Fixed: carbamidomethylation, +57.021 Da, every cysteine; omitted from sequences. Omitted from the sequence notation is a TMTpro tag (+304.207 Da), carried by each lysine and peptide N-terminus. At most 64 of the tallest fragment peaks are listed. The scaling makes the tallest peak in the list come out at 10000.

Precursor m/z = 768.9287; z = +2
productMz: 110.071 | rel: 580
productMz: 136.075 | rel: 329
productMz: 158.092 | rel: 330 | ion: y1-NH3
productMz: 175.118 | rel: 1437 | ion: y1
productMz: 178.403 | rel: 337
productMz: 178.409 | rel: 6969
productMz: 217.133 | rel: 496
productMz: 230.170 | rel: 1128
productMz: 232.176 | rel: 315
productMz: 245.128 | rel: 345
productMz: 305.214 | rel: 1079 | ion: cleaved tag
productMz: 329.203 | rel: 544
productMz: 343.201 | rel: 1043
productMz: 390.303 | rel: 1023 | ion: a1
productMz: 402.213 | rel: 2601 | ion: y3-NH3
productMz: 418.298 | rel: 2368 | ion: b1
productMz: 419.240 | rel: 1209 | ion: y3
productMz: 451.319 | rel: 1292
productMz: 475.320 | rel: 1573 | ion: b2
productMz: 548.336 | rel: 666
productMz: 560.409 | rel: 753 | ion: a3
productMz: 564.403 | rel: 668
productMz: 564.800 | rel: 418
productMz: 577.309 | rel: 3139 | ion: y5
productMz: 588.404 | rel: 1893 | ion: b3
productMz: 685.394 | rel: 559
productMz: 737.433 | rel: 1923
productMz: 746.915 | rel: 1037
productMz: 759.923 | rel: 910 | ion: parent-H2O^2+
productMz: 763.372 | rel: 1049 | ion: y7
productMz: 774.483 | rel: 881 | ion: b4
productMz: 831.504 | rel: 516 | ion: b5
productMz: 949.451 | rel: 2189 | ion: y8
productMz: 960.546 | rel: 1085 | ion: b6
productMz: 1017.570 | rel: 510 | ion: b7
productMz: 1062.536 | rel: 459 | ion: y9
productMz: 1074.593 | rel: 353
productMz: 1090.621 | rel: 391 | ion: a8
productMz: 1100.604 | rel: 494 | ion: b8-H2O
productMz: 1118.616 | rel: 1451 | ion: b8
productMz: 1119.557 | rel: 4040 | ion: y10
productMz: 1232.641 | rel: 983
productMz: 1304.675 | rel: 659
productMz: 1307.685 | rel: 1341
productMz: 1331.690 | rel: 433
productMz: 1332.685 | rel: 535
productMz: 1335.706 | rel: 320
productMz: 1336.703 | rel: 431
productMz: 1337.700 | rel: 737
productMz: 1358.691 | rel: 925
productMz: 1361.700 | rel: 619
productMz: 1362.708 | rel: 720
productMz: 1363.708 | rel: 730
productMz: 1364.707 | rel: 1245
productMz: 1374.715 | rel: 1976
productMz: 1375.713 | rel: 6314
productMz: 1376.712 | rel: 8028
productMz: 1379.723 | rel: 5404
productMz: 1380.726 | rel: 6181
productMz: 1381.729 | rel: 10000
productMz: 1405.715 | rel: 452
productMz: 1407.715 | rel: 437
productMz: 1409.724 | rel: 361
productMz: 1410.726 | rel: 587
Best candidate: LGIWGEGTPFR - almost certain
Molecular formula: C66[13C]7H110N16[15N]2O18; Monoisotopic mass: 1535.8421 Da; Mass error: +0.5 ppm; Bonds covered: 9 of 10; Observed mass: 1535.843 Da

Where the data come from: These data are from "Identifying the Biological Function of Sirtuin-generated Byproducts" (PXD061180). Organism(s): Homo sapiens. Sample conditions: strain: HCT116; material: cell lysate; extract: soluble fraction after 48-58 °C heat gradient; multiplexed treatments: water control, O-acetyl-ADP-ribose, ADP-ribose, nicotinamide, NAD, AMP (1 mM each). Enzyme used for proteolysis: trypsin. Tandem mass spectra were obtained on Orbitrap Fusion Lumos by means of HCD fragmentation.